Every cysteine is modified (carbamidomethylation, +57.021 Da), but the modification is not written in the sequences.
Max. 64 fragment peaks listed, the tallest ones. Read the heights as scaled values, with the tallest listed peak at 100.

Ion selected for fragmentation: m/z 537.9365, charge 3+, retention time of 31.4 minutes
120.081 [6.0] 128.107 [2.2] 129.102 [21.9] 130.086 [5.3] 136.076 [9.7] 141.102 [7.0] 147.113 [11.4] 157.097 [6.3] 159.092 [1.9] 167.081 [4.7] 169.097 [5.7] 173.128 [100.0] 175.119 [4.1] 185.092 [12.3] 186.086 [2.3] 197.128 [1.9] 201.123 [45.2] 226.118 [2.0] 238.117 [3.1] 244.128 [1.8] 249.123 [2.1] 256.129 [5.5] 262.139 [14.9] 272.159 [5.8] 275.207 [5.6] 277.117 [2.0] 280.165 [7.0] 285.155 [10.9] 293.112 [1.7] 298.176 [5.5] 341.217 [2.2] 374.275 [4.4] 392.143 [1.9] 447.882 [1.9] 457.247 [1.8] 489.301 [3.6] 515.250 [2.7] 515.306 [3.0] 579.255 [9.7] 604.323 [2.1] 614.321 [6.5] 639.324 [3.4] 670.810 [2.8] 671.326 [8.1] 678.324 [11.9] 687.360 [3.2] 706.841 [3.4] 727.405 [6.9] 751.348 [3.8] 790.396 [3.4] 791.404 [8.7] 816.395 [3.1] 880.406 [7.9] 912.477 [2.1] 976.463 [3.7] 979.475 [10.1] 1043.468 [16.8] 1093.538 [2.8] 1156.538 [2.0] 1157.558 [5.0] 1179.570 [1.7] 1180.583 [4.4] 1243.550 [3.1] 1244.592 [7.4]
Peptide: SLAPSIYEM[Oxidation]DDVKK
Reliability: 0.99
Modifications: oxidation on M9; Chemical formula: C70H114N16O25S; Precursor mass error: +0.9 ppm; Matched intensity: 65%; Backbone bonds with an ion: 9 of 13; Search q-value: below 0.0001; Protein: DNA replication licensing factor MCM4 (SMACR_05830, A0A8S8ZN05); Location: 600-613; Stretches of unproven order: S1-L2, P4-I6, E8-M9
Matched peaks: 147.11 -> y1 +K, 275.21 -> y2 +K, 374.28 -> y3 +V, 489.30 -> y4 +D, 604.32 -> y5 +D, 880.41 -> y7 +EM[Oxidation], 1043.47 -> y8 +Y, 201.12 -> b2 +SL, 272.16 -> b3 +A, 129.10 -> y1-H2O, 130.09 -> y1-NH3, 687.36 -> y6-CH4SO, 979.48 -> y8-CH4SO, 173.13 -> a2, 141.10 -> int AP-CO, 157.10 -> int PS-CO, 167.08 -> int PS-H2O, 169.10 -> int AP, 185.09 -> int PS, 238.12 -> int APS-H2O, 256.13 -> int APS, 280.17 -> int PSI-H2O, 293.11 -> int YE, 298.18 -> int PSI, 136.08 -> imm(Y)

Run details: Source species: Sordaria macrospora. Conditions of this sample: strain: R19027 (wild type); genotype: wild type; genome: PRJNA391581; material: mycelium; time: 7 days; medium: BMM liquid medium; method: trypsin digestion, pH 8. Protease for the digest: trypsin.